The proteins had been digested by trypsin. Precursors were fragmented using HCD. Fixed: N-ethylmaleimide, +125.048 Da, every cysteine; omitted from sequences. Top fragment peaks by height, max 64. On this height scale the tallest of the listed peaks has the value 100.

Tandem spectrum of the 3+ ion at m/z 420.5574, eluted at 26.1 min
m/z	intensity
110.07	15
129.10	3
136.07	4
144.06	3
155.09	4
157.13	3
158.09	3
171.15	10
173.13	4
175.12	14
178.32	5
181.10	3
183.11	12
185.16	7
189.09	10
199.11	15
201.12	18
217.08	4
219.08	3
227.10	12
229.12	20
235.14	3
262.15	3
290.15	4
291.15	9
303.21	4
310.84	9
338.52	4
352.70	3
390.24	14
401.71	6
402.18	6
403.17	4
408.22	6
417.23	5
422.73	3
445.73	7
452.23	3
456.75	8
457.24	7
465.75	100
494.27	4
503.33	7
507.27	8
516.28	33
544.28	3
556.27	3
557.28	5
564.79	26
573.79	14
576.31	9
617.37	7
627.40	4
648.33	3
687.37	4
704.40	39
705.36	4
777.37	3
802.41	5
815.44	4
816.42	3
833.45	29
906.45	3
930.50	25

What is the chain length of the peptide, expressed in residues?
It contains 11 residues.

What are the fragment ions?
303.21 -> y2+ +RK, 390.24 -> y3+ +S, 503.33 -> y4+ +L, 617.37 -> y5+ +N, 704.40 -> y6+ +S, 352.70 -> y6++, 833.45 -> y7+ +E, 417.23 -> y7++, 930.50 -> y8+ +P, 465.75 -> y8++, 310.84 -> y8+++, 516.28 -> y9++ +T, 573.79 -> y10++ +D, 229.12 -> b2+ +LD, 557.28 -> b10++, 129.10 -> y1-H2O+, 815.44 -> y7-H2O+, 816.42 -> y7-NH3+, 408.22 -> y7-H2O++, 456.75 -> y8-H2O++, 457.24 -> y8-NH3++, 507.27 -> y9-H2O++, 564.79 -> y10-H2O++, 201.12 -> a2+, 181.10 -> internal TP-H2O, 189.09 -> internal DT-CO, 199.11 -> internal TP, 217.08 -> internal DT, 227.10 -> internal PE

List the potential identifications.
LDTPESNLSRK
Certainty: 0.99